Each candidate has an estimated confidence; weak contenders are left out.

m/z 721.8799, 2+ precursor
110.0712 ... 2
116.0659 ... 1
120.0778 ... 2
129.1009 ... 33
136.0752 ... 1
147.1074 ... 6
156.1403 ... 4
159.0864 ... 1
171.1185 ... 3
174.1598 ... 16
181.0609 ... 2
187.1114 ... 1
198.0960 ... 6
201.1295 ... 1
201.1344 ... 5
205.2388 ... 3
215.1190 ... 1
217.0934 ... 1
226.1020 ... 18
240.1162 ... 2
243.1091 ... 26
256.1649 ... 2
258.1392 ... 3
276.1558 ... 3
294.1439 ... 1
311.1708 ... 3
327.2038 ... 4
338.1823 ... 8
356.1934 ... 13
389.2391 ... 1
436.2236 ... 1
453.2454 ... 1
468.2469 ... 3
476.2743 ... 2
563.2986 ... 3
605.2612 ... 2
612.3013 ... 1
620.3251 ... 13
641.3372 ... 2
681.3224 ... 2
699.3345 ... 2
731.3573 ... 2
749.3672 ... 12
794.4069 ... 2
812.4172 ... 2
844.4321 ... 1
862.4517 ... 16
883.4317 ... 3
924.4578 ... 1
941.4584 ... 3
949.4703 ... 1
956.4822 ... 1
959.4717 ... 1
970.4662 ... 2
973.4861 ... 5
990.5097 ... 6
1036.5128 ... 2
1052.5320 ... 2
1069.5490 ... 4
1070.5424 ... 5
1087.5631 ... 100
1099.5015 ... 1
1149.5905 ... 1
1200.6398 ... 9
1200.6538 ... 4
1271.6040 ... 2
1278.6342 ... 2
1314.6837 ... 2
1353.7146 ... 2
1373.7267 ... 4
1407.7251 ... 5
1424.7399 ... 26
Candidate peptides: {"QNLPQLEGSSIEK": "99%"}
Modifications: none; Precursor mass error: +2.8 ppm; Cleavages seen: 11 of 12; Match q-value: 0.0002
Peak assignments:
| m/z | ion |
|---|---|
| 1087.5631 | y10 |
| 129.1009 | y1-H2O |
| 243.1091 | b2 |
| 862.4517 | y8 |
| 620.3251 | y6 |
| 356.1934 | b3 |
| 749.3672 | y7 |
| 338.1823 | b3-H2O |
| 990.5097 | y9 |
| 1070.5424 | y10-NH3 |
| 973.4861 | y9-NH3 |
| 1069.5490 | y10-H2O |
| 1200.6538 | y11 |
| 563.2986 | y5 |
| 276.1558 | y2 |
| 468.2469 | PQLE internal |
| 1036.5128 | b10-H2O |
| 476.2743 | y4 |
| 731.3573 | y7-H2O |
| 1278.6342 | b12-H2O |
| 1314.6837 | y12 |
| 453.2454 | b4 |
| 612.3013 | PQLEGS internal |
| 1149.5905 | b11-H2O |
| 949.4703 | b9-H2O |
| 389.2391 | y3 |
| 436.2236 | b4-NH3 |

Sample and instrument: Peptides were generated by digestion with trypsin.